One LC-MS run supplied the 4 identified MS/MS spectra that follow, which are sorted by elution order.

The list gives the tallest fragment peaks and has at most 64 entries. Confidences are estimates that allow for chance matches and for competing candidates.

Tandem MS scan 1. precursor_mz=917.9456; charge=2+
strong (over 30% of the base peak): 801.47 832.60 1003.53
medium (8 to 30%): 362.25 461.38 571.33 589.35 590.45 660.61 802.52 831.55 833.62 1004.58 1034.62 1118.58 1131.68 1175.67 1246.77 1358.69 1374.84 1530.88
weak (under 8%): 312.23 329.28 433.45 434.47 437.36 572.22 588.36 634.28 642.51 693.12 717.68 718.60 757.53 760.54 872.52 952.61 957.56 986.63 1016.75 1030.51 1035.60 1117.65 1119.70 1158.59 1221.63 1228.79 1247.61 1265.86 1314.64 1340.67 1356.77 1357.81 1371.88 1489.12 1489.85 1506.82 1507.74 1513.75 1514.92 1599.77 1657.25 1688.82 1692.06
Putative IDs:
  [iTRAQ8plex]-GVQAGN[Deamidated]SDTEGGQPGR: secure
Modified residues: an iTRAQ 8-plex tag on the N-terminus and deamidation on N6; Calculated monoisotopic mass: 1833.8760 Da; Precursor error: +0.4 ppm; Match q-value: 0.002
Annotated peaks: 312.23 y3-17 | 329.28 y3 | 362.25 b1 | 433.45 a2 | 461.38 b2 | 571.33 y6 | 572.22 y6 M+1 | 588.36 y12(2+) | 589.35 b3 | 642.51 b4-18 | 660.61 b4 | 717.68 b5 | 801.47 y8 | 802.52 y8 M+1 | 832.60 b6 | 833.62 b6 M+1 | 986.63 y10-17 | 1003.53 y10 | 1004.58 y10 M+1 | 1016.75 b8-18 | 1034.62 b8 | 1035.60 b8 M+1 | 1117.65 b9-18 | 1118.58 y11 | 1119.70 y11 M+1 | 1158.59 y12-17 | 1175.67 y12 | 1246.77 y13 or b10-18 | 1356.77 y14-18 | 1357.81 y14-17 | 1374.84 y14 | 1489.85 b13-17 | 1506.82 b13 | 1507.74 b13 M+1

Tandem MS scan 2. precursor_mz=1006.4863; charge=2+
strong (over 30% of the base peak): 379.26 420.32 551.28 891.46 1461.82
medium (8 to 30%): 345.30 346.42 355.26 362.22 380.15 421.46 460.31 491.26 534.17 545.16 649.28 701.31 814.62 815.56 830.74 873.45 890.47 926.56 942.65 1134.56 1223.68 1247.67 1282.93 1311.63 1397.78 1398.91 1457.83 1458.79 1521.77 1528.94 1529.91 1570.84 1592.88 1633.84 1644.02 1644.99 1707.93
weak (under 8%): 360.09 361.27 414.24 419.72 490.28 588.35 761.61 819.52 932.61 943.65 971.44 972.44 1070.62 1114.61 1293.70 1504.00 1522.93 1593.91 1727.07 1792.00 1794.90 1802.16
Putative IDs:
  [iTRAQ8plex]-DAPILQM[Oxidation]EQN[Deamidated]GDFGR: secure
Modified residues: an iTRAQ 8-plex tag on the N-terminus, oxidation on M7 and deamidation on N10; Calculated monoisotopic mass: 2010.9624 Da; Precursor error: -2.1 ppm; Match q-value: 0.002
Annotated peaks: 361.27 y3-18 | 362.22 y3-17 | 379.26 y3 | 380.15 y3 M+1 | 420.32 b1 | 421.46 b1 M+1 | 491.26 b2 | 551.28 y5 | 588.35 b3 | 649.28 y6-17 | 761.61 y13(2+) | 814.62 b5 | 942.65 b6 | 943.65 b6 M+1 | 1070.62 y9 | 1293.70 y11-18 | 1311.63 y11 | 1461.82 b10 | 1521.77 y13 | 1522.93 y13 M+1 | 1592.88 y14 | 1593.91 y14 M+1 | 1633.84 b12

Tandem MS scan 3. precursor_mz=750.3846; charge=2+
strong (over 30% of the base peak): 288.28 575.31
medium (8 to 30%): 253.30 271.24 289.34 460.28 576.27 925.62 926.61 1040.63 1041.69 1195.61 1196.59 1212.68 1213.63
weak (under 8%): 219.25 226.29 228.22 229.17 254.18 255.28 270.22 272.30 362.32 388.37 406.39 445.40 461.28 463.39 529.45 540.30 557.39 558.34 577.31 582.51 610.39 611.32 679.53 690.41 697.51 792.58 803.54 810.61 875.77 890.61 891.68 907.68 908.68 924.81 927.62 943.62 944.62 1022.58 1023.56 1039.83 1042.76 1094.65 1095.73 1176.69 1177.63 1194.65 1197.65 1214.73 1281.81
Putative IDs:
  [iTRAQ8plex]-TGFSLDN[Deamidated]GDLR: secure
Modified residues: an iTRAQ 8-plex tag on the N-terminus and deamidation on N7; Calculated monoisotopic mass: 1498.7570 Da; Precursor error: -1.6 ppm; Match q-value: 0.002
Annotated peaks: 270.22 y2-18 | 271.24 y2-17 | 288.28 y2 | 406.39 b1 | 445.40 b2-18 | 460.28 y4 | 461.28 y4 M+1 | 463.39 b2 | 557.39 y5-18 | 575.31 y5 | 576.27 y5 M+1 | 582.51 a3 | 610.39 b3 | 611.32 b3 M+1 | 679.53 b4-18 | 690.41 y6 | 697.51 b4 | 792.58 b5-18 | 803.54 y7 | 810.61 b5 | 890.61 y8 | 891.68 y8 M+1 | 907.68 b6-18 | 908.68 b6-18 M+1 | 925.62 b6 | 926.61 b6 M+1 | 1022.58 b7-18 | 1040.63 b7 | 1041.69 b7 M+1 | 1094.65 y10 | 1095.73 y10 M+1 | 1194.65 b9-18 | 1195.61 b9-17 | 1196.59 b9-17 M+1 | 1212.68 b9 | 1213.63 b9 M+1

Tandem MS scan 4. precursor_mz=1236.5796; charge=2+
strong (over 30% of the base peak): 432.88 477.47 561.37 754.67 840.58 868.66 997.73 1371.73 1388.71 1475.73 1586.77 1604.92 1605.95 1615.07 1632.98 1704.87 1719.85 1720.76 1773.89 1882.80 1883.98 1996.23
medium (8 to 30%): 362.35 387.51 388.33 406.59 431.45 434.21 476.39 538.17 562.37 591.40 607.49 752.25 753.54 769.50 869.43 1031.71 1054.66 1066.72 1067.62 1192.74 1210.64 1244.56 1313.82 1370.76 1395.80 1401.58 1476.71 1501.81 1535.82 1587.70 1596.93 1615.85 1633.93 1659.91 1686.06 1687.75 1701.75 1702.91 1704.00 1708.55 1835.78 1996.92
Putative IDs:
  [iTRAQ8plex]-TALYDESC[Carbamidomethyl]SSTLASTFSN[Deamidated]GR: probable
Modified residues: an iTRAQ 8-plex tag on the N-terminus, carbamidomethylation on C8 and deamidation on N18; Calculated monoisotopic mass: 2471.1429 Da; Precursor error: +0.7 ppm; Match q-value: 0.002
Annotated peaks: 406.59 b1 | 434.21 y4 | 477.47 b2 | 753.54 b4 | 769.50 y7 | 840.58 y8 | 868.66 b5 | 997.73 b6 | 1054.66 y10 | 1066.72 b7-18 | 1210.64 y12-18 | 1244.56 b8 | 1313.82 b9-18 | 1370.76 y13-18 | 1388.71 y13 | 1475.73 y14 | 1476.71 y14 M+1 | 1501.81 b11-18 | 1604.92 y15 | 1605.95 y15 M+1 | 1632.98 b12 | 1633.93 b12 M+1 | 1686.06 b13-18 | 1704.00 b13 | 1719.85 y16 | 1882.80 y17 | 1883.98 y17 M+1 | 1996.23 y18

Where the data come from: In terms of species, the sample is from Rattus rattus. Rat INS-1E insulinoma cells were treated with palmitate or thapsigargin over a time course (0, 4, 16, 24 h) in biological duplicate, each set labelled with iTRAQ 8-plex. The study maps the beta-cell proteome response to lipotoxicity and ER stress. Cleavage enzyme: trypsin. Spectra from LTQ Orbitrap Velos, fragmentation method CID. Low-resolution MS/MS; allow 0.5 m/z on fragment masses.